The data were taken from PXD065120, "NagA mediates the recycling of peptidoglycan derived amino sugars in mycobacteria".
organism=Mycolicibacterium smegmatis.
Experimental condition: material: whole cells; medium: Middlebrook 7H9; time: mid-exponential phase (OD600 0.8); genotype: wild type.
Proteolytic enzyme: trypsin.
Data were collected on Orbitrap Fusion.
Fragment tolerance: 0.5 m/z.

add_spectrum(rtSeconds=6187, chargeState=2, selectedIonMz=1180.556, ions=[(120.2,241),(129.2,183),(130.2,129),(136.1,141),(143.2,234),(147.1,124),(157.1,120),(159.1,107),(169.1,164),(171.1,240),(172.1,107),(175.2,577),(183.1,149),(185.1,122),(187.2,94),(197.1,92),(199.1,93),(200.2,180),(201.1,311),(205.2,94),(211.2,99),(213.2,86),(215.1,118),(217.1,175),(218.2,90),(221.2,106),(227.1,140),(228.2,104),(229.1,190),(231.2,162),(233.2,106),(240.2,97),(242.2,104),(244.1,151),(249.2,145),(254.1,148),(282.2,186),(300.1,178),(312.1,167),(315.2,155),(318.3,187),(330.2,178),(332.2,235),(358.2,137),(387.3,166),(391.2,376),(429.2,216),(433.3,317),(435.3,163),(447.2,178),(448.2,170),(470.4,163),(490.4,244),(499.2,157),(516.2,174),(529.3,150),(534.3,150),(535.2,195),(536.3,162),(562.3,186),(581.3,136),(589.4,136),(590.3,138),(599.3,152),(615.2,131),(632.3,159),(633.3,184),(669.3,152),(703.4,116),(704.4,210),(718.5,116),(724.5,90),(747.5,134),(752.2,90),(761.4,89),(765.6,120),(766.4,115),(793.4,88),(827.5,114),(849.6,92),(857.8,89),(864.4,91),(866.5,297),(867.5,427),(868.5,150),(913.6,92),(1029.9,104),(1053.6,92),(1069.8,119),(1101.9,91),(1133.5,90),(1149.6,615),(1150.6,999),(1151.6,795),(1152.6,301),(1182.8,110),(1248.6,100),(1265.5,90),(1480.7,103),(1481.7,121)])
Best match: FGIDTTFVGGTDPADYAAAVTDR (very strong)
PTMs: none | Calculated monoisotopic mass: 2359.0968 Da | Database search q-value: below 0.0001 | From protein: O-acetylhomoserine/O-acetylserine sulfhydrylase (MSMEI_0232, I7FCS7) | Protein's organism: Mycolicibacterium smegmatis | Order not shown by the fragments: F1-G2, T6-D12, P13-D15, T21-D22
Explained peaks: 175.2 (y1), 391.2 (y3), 490.4 (y4), 632.3 (y6), 703.4 (y7), 866.5 (y8), 1149.6 (y11), 205.2 (b2), 318.3 (b3), 433.3 (b4), 534.3 (b5), 157.1 (y1-H2O), 187.2 (b2-H2O), 136.1 (Imm-Y)